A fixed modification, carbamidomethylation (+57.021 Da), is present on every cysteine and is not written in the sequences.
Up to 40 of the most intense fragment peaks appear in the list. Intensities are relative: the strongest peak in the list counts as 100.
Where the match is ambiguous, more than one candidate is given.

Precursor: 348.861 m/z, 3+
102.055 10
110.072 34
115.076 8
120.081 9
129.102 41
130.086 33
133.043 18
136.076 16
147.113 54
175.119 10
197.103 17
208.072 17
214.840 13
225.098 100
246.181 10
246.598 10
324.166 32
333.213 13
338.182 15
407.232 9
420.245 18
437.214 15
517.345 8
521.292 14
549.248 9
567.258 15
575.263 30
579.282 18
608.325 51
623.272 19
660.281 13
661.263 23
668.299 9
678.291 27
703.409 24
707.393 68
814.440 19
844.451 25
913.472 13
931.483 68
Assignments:
ion	m/z
y1 +K	147.113
y2 +V	246.181
y3 +S	333.213
y4 +S	420.245
y5 +T	521.292
y6 +S	608.325
y7 +V	707.393
y8 +H	844.451
y9 +S	931.483
b3 +ISH	338.182
y1-H2O	129.102
y1-NH3	130.086
y9-H2O	913.472
internal SH-CO	197.103
internal SH	225.098
internal SHV	324.166
imm H	110.072
Best match: ISHVSTSSVK
Estimated confidence: almost certain
Elemental formula: C44H77N13O16; Calculated monoisotopic mass: 1043.5611 Da; Bond coverage: 9 of 9; Source protein: Phosphatidylinositol 3,4,5-trisphosphate 5-phosphatase 2 (INPPL1, O15357); Residues: 522-531; Organism: Homo sapiens; Observed mass: 1043.561 Da; Order taken from the database: none

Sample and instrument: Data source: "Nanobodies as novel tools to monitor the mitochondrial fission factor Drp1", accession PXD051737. Taxonomy: Homo sapiens. Experimental condition: strain: U2OS; material: cell lysate pull-down (bound fraction); extract: nanotrap immunoprecipitation. The enzyme used for digestion was trypsin. Instrument | Q Exactive HF. Fragments with a clear isotope pattern were recalculated as singly charged ions.